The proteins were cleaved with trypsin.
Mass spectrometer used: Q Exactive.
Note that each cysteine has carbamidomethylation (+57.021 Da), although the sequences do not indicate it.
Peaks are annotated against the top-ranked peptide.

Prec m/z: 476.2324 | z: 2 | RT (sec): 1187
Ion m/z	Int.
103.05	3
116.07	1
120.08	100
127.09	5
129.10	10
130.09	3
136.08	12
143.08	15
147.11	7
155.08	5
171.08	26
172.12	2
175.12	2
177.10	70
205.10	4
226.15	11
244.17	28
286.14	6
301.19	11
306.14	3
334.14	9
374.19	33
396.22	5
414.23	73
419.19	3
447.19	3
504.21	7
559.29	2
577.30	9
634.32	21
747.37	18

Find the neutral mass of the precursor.
The neutral mass is 950.450 Da, from (m/z − 1.00728) × 2.

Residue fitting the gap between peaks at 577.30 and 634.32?
Taking the difference yields 57.02, in agreement with glycine (G), residue mass 57.02.

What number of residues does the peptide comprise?
Peptide length = 9 residues.

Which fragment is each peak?
y1 147.11, y2 244.17, y3 301.19, y4 414.23, y5 577.30, y6 634.32, y7 747.37, y7^2 374.19, b2 205.10, y1-H2O 129.10, y1-NH3 130.09, y2-H2O 226.15, y4-H2O 396.22, a2 177.10, int(GP-CO) 127.09, int(P[+15.9949]G-CO) 143.08, int(GP) 155.08, int(P[+15.9949]G) 171.08, int(P[+15.9949]GY) 334.14, int(P[+15.9949]GYP[+15.9949]) 447.19, int(P[+15.9949]GYP[+15.9949]G) 504.21, immonium F 120.08, immonium Y 136.08

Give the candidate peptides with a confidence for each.
GFP[+15.9949]GYP[+15.9949]GPK (prob. 90%)

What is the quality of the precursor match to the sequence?
Computed m/z 476.2322, giving +0.5 ppm error.

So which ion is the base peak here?
Ion immonium F is the peak at m/z 120.08: the immonium ion of phenylalanine.

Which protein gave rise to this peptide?
Collagen alpha-3(VI) chain (COL6A3, P12111), residues 2314 to 2322.